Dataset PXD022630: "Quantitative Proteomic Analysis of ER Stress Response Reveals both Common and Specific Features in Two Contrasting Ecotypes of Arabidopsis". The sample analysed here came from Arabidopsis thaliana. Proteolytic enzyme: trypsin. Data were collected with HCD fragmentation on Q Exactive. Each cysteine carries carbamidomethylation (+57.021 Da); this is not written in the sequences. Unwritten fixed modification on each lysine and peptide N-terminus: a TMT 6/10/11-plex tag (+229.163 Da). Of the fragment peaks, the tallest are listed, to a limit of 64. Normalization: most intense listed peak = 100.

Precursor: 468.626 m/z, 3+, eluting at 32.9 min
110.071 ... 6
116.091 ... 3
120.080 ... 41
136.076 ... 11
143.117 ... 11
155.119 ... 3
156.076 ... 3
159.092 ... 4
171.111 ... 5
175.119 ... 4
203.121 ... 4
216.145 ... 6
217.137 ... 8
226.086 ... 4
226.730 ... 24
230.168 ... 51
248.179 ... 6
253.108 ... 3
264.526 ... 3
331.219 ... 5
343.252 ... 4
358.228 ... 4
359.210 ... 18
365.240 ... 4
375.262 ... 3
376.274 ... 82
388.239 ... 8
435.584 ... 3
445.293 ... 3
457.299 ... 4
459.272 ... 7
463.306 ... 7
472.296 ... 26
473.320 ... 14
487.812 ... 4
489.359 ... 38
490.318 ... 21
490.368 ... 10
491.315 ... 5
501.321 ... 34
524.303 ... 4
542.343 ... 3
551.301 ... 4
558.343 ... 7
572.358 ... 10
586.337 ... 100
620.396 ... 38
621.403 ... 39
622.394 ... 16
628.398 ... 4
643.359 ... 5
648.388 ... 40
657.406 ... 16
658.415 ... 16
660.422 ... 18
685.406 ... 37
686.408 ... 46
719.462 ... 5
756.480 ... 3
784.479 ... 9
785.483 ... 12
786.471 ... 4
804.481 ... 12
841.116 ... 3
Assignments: 376.274 is y(1)+, 489.359 is y(2)+, 620.396 is y(3)+, 719.462 is y(4)+, 359.210 is b(1)+, 472.296 is b(2)+, 586.337 is b(3)+, 685.406 is b(4)+, 784.479 is b(5)+, 331.219 is a(1)+, 558.343 is a(3)+, 657.406 is a(4)+, 756.480 is a(5)+, 230.168 is whole tag, 490.368 is y(2)+ isotope
Call: ELNVVMIK (very strong)
Modified residues: only the fixed ones | Chemical formula: C58[13C]8H116N12[15N]2O16S | Theoretical neutral mass: 1402.8624 Da | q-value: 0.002